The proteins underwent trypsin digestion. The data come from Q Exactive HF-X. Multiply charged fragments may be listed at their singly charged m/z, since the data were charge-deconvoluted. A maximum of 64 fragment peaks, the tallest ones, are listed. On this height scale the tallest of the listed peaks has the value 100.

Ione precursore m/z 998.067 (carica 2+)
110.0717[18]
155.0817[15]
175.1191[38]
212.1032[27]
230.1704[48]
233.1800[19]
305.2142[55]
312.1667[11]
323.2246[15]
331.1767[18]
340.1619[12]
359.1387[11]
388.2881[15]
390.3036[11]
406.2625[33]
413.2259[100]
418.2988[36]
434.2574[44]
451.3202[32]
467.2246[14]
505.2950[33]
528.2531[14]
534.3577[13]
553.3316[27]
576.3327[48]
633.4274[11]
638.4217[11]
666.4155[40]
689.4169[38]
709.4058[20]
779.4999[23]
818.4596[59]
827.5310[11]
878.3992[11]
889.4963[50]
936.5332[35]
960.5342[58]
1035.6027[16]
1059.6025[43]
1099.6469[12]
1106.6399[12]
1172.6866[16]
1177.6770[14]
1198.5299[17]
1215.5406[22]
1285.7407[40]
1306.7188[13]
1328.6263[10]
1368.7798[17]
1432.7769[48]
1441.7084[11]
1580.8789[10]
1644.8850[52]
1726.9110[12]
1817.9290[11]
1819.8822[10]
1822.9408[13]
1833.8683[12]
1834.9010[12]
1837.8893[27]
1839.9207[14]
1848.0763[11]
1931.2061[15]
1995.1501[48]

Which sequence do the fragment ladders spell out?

The precursor m/z of 998.067 at charge 2+ translates to a neutral mass of 1994.119 Da.

Stepping through the y ions from the C-terminus, beginning from water plus a proton (19.018):
y? 709.4058: +690.3880 = residues left unassigned
y? 936.5332: +227.1274 = perhaps A + R, or L/I + N, or Q + V (order unknown)
y? 1035.6027: +99.0695 = V
y? 1106.6399: +71.0372 = A
y? 1177.6770: +71.0371 = A
y? 1306.7188: +129.0418 = E
Subtract the last y ion from the whole peptide (MH+): 688.41 = residues left unassigned

b ladder, starting at 1.007 for a proton, read from the N-terminus:
b1 434.2574: +433.2501 = E with the terminal +304.21
b2 505.2950: +71.0376 = A
b3 576.3327: +71.0377 = A
b4 689.4169: +113.0842 = L/I
b5 818.4596: +129.0427 = E
b6 889.4963: +71.0367 = A
b7 960.5342: +71.0379 = A
b8 1059.6025: +99.0683 = V
b9 1172.6866: +113.0841 = L/I
b? 1848.0763: +675.3897 = residues left unassigned
What is left from the last b ion to MH+ less water: 129.04 = E

b 1172.6866 plus y 709.4058 differs from the neutral mass plus two protons by 114.04 = N
b 1848.0763 plus y 709.4058 differs from the neutral mass plus two protons by 561.35 = perhaps E + K(+304.21) (order unknown)

Partial sequence: [+304.2071]-EAALEAAVLN[gap 561.35]E. I and L are not distinguished.

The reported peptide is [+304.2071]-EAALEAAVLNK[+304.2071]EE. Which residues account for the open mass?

561.35 Da is K[+304.2071]E, whose residues add up to 561.345.
The whole peptide comes to 1994.118 Da, against 1994.119 measured.

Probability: 0.99
Matched peaks: 305.2142 whole tag | 406.2625 a1 | 434.2574 b1 | 505.2950 b2 | 576.3327 b3 | 689.4169 b4 | 709.4058 y3 | 818.4596 b5 | 889.4963 b6 | 936.5332 y5 | 960.5342 b7 | 1035.6027 y6 | 1059.6025 b8 | 1106.6399 y7 | 1172.6866 b9 | 1177.6770 y8 | 1306.7188 y9 | 1848.0763 b12